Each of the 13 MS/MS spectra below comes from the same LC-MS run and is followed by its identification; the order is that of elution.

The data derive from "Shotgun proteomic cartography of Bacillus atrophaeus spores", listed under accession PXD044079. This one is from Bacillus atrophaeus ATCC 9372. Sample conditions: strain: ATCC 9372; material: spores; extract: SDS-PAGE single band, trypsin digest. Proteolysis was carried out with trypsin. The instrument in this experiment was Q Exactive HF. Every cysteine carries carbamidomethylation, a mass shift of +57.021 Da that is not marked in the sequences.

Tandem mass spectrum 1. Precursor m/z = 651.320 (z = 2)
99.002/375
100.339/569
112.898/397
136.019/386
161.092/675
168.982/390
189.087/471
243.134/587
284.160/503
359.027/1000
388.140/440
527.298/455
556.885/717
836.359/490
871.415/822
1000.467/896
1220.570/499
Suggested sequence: STLEESQHTAAK
Assignment confidence: good, 90%
Ion assignments: 161.092 a2; 189.087 b2; 284.160 b3-H2O; 527.298 y5; 871.415 y8; 1000.467 y9

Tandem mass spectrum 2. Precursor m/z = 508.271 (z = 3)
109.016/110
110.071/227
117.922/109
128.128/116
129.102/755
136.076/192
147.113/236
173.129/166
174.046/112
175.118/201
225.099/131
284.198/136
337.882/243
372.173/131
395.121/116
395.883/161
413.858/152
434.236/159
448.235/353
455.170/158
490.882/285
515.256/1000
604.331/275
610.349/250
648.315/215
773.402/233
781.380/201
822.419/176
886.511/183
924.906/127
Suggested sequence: KVTESGVGHIPQDR
Assignment confidence: good, 90%
Ion assignments: 110.071 Imm-H; 175.118 y1; 448.235 b9 2+; 515.256 y4; 648.315 y12 2+; 822.419 y7

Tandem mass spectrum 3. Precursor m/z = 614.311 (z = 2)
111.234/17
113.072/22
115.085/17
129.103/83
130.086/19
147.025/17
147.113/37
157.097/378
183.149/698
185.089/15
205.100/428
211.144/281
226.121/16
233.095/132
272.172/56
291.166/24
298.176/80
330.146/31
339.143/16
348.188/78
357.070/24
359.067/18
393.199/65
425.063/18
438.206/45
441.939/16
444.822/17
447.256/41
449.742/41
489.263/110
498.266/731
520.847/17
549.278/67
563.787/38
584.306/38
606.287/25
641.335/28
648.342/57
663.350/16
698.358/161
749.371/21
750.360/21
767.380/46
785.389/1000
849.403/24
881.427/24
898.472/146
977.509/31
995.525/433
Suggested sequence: TMPISGGHVGGSK
Assignment confidence: firm, 99%
Ion assignments: 129.103 y1-H2O; 130.086 y1-NH3; 147.113 y1; 157.097 int(VG); 183.149 int(PI-CO); 205.100 a2; 211.144 int(PI); 233.095 b2; 291.166 y3; 298.176 int(PIS); 330.146 b3; 339.143 int(SGGH); 348.188 y4; 393.199 y9 2+; 447.256 y5; 449.742 y10 2+; 489.263 y11-H2O 2+; 498.266 y11 2+; 549.278 int(PISGGH); 563.787 y12 2+; 641.335 y7; 698.358 y8; 767.380 y9-H2O; 785.389 y9; 898.472 y10; 977.509 y11-H2O; 995.525 y11

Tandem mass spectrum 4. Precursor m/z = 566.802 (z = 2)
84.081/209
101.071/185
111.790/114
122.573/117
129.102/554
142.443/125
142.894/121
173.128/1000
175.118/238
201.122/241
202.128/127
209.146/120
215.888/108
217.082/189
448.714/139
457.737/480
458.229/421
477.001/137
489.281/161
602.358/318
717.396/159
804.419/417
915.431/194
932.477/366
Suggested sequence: SIQSDIGKER
Assignment confidence: firm, 99%
Ion assignments: 84.081 Imm-K-NH3; 101.071 Imm-Q; 173.128 a2; 175.118 y1; 201.122 b2; 457.737 y8-H2O 2+; 458.229 y8-NH3 2+; 489.281 y4; 602.358 y5; 717.396 y6; 804.419 y7; 932.477 y8

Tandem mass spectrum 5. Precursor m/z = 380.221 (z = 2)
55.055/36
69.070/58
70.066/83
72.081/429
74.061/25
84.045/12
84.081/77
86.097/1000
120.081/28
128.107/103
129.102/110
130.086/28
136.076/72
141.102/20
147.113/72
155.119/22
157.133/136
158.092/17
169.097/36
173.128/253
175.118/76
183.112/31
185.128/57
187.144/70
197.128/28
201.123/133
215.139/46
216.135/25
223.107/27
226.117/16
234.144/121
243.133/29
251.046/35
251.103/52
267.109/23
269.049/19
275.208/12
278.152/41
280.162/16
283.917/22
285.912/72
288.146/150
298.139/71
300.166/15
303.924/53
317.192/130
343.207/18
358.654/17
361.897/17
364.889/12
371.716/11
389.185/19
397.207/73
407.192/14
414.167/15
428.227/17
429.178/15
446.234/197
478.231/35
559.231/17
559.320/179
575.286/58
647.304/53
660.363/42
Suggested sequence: VTIEAAR
Assignment confidence: firm, 99%
Ion assignments: 72.081 Imm-V; 74.061 Imm-T; 84.045 Imm-E-H2O; 86.097 Imm-L/I; 158.092 y1-NH3; 173.128 a2; 175.118 y1; 183.112 b2-H2O; 187.144 int(TI-CO); 197.128 int(TI-H2O); 201.123 b2; 215.139 int(TI); 243.133 int(IE); 280.162 y5 2+; 300.166 y3-NH3; 317.192 y3; 428.227 y4-H2O; 446.234 y4; 559.320 y5; 660.363 y6

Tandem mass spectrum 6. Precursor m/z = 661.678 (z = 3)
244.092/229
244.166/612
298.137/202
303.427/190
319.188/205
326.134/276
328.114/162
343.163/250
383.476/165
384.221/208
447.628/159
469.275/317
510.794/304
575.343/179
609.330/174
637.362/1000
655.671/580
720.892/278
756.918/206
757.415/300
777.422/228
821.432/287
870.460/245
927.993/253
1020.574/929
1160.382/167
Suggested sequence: QDVEAYEKPSAKPAPQPK
Assignment confidence: good, 90%
Ion assignments: 244.092 b2; 244.166 y2; 319.188 y6 2+; 326.134 b3-NH3; 343.163 b3; 384.221 int(KPSA); 469.275 y4; 510.794 y10 2+; 637.362 y6; 655.671 parent-H2O 3+; 720.892 y13 2+; 870.460 y16 2+; 927.993 y17 2+; 1020.574 y10

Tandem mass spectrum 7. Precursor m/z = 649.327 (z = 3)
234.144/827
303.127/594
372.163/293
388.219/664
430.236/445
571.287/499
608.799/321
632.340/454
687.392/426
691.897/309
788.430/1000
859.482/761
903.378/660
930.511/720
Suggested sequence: AYHGNTMGALAATGQAQRK
Assignment confidence: good, 90%
Ion assignments: 372.163 b3; 430.236 y8 2+; 687.392 y6; 788.430 y7; 859.482 y8; 903.378 b9; 930.511 y9

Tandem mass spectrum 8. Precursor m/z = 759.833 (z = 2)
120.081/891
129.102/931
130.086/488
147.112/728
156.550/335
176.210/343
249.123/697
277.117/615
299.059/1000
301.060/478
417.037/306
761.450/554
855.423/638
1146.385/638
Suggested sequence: FEEEEHDDDIIK
Assignment confidence: good, 90%
Ion assignments: 120.081 Imm-F; 129.102 y1-H2O; 130.086 y1-NH3; 147.112 y1; 249.123 a2; 277.117 b2; 855.423 y7; 1146.385 b9

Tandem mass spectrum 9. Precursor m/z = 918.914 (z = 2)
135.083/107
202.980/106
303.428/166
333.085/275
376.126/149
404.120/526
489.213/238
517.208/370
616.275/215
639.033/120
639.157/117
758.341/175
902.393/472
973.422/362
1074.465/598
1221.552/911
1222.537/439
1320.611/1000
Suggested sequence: GCDAIVFTAGSGGSTGHDK
Assignment confidence: good, 90%
Ion assignments: 333.085 b3; 376.126 a4; 404.120 b4; 489.213 a5; 517.208 b5; 616.275 b6; 758.341 y8; 902.393 y10; 973.422 y11; 1074.465 y12; 1221.552 y13; 1320.611 y14

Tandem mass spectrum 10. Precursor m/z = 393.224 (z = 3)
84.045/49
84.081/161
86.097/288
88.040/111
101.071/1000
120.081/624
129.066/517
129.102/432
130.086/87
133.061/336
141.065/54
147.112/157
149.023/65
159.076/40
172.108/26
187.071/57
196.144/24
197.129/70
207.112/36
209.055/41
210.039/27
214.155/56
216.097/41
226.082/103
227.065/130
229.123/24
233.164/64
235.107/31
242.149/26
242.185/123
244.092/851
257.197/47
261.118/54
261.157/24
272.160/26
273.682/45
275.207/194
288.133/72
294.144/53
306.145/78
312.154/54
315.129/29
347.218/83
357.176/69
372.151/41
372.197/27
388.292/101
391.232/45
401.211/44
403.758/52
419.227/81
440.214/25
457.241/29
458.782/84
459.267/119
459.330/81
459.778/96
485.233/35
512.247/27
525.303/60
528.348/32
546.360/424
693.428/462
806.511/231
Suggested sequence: GADQIFSALKK
Assignment confidence: firm, 99%
Ion assignments: 84.045 Imm-Q-NH3; 84.081 Imm-K-NH3; 86.097 Imm-L/I; 88.040 Imm-D; 101.071 a2; 120.081 Imm-F; 129.066 b2; 129.102 y1-H2O; 130.086 y1-NH3; 141.065 int(SA-H2O); 147.112 y1; 159.076 int(SA); 187.071 int(AD); 207.112 int(FS-CO); 214.155 int(QI-CO); 216.097 a3; 226.082 b3-H2O; 233.164 int(IF-CO); 235.107 int(FS); 242.149 int(QI); 242.185 int(LK); 244.092 b3; 257.197 y2-H2O; 261.157 int(IF); 272.160 int(SAL); 273.682 y5 2+; 275.207 y2; 288.133 int(FSA-H2O); 306.145 int(FSA); 315.129 int(ADQ); 347.218 y6 2+; 357.176 int(DQI); 372.151 b4; 388.292 y3; 403.758 y7 2+; 419.227 int(IFSA); 457.241 a5; 458.782 y8-H2O 2+; 459.330 y4; 485.233 b5; 525.303 y9 2+; 528.348 y5-H2O; 546.360 y5; 693.428 y6; 806.511 y7

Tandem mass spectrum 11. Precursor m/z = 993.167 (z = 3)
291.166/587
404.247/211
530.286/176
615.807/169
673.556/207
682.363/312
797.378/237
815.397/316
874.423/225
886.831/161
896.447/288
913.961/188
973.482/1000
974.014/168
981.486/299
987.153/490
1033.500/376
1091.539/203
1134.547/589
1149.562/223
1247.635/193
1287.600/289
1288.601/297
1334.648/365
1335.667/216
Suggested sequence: QMSREELVKEGLNESITHVDFMIGSK
Assignment confidence: good, 90%
Ion assignments: 291.166 y3; 404.247 y4; 615.807 b10 2+; 682.363 y6; 797.378 y7; 874.423 b7; 896.447 y8; 913.961 b16-NH3 2+; 973.482 b8; 987.153 parent-H2O 3+; 1033.500 y9; 1134.547 y10; 1247.635 y11; 1287.600 b22 2+; 1334.648 y12; 1335.667 b23-NH3 2+

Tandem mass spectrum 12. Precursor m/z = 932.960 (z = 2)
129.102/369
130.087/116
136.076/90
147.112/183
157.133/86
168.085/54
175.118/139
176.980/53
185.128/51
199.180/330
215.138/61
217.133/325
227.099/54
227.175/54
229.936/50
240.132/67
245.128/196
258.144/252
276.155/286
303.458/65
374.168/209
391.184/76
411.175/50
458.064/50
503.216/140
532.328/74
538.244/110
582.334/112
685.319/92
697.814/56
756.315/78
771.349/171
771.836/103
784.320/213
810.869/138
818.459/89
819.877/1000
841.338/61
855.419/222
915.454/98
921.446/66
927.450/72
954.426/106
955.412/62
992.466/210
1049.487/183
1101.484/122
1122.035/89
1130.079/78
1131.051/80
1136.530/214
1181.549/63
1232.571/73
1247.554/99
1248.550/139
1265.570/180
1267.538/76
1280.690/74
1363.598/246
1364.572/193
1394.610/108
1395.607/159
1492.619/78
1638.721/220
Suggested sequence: LIPFEESGHGLFFDEK
Assignment confidence: firm, 99%
Ion assignments: 129.102 y1-H2O; 130.087 y1-NH3; 147.112 y1; 199.180 a2; 217.133 int(PF-CO); 227.175 b2; 245.128 int(PF); 258.144 y2-H2O; 276.155 y2; 374.168 int(PFE); 391.184 y3; 538.244 y4; 582.334 b5-H2O; 685.319 y5; 697.814 y12 2+; 771.349 y13 2+; 810.869 y14-H2O 2+; 819.877 y14 2+; 855.419 y7; 992.466 y8; 1049.487 y9; 1136.530 y10; 1247.554 y11-H2O; 1248.550 y11-NH3; 1265.570 y11; 1394.610 y12; 1395.607 y12 M+1; 1638.721 y14

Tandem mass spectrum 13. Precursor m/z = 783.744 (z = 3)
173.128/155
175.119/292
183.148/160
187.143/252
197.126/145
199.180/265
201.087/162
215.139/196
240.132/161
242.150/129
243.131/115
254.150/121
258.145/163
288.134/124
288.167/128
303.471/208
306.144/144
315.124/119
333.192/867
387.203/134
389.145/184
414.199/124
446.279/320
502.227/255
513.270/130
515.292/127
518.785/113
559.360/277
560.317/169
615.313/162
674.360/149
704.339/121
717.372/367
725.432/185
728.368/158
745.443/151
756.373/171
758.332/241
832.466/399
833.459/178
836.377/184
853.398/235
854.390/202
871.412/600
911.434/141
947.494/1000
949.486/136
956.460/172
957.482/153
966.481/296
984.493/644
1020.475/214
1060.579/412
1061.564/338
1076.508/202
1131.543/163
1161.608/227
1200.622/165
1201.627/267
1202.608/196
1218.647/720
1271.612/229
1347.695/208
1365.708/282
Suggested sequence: EKAENGELLFGTIDSWLIWK
Assignment confidence: firm, 99%
Ion assignments: 187.143 int(TI-CO); 197.126 int(TI-H2O); 201.087 int(AE); 215.139 int(TI); 240.132 b2-H2O; 243.131 int(EL); 258.145 b2; 306.144 b6-H2O 2+; 333.192 y2; 387.203 int(SWL); 389.145 int(DSW); 414.199 int(NGEL); 446.279 y3; 502.227 int(IDSW); 559.360 y4; 674.360 y11-H2O 2+; 745.443 y5; 758.332 b7; 832.466 y6; 853.398 b8-H2O; 854.390 b8-NH3; 871.412 b8; 947.494 y7; 966.481 b9-H2O; 984.493 b9; 1060.579 y8; 1161.608 y9; 1200.622 y10-H2O; 1201.627 y10-NH3; 1218.647 y10; 1271.612 b12-H2O; 1347.695 y11-H2O; 1365.708 y11